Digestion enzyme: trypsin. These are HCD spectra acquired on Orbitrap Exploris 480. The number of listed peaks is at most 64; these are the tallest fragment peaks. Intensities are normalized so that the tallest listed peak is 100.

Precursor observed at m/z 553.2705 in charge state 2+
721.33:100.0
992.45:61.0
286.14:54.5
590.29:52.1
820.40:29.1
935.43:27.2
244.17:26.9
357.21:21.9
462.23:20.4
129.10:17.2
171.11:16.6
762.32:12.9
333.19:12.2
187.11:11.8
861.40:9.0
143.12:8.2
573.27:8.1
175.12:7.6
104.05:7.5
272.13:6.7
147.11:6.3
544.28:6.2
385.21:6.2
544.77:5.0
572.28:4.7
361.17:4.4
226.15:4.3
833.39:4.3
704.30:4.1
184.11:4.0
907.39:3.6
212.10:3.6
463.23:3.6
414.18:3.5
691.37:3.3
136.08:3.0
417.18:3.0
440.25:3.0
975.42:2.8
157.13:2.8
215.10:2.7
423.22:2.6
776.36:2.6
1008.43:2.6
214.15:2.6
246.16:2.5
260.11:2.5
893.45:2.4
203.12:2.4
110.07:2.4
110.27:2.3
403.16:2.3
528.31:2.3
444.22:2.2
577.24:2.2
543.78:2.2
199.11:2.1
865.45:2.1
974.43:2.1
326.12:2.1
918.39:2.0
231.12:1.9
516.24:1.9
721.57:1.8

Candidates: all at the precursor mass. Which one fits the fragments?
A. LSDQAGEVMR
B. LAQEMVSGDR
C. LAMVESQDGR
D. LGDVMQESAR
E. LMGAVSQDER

Best fit: D

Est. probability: 99%
Identified fragments: 104.05 imm M, 143.12 a2, 171.11 b2, 175.12 y1, 187.11 internal-DV-CO, 203.12 internal-VM-CO, 215.10 internal-DV, 231.12 internal-VM, 246.16 y2, 260.11 internal-MQ, 272.13 internal-GDV, 286.14 b3, 333.19 y3, 357.21 a4, 361.17 y6²⁺, 385.21 b4, 403.16 internal-GDVM, 444.22 y4-H2O, 462.23 y4, 572.28 y5-H2O, 573.27 y5-NH3, 590.29 y5, 704.30 y6-NH3, 721.33 y6, 820.40 y7, 935.43 y8, 975.42 y9-NH3, 992.45 y9